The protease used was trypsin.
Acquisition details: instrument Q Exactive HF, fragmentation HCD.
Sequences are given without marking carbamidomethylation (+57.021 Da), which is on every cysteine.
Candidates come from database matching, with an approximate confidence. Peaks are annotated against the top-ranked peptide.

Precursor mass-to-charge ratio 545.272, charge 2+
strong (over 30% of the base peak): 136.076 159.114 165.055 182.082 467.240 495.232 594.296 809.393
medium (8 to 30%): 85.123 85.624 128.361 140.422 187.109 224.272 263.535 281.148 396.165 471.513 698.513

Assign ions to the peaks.
- 136.076: immonium Y
- 159.114: a_2
- 182.082: y_1
- 187.109: b_2
- 281.148: y_2
- 467.240: a_6
- 495.232: b_6
- 594.296: b_7
- 809.393: b_9

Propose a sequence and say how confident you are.
VSGGGHVSQVY
Match probability: 99%

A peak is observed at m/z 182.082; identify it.
m/z 182.082 is y_1: the last residue (Y), charge 1+.

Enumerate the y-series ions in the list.
y1 and y2.

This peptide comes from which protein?
40S ribosomal protein S16 (SMACR_04917, A0A8S8ZN42), residues 68 to 78.

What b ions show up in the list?
b2, b6, b7 and b9.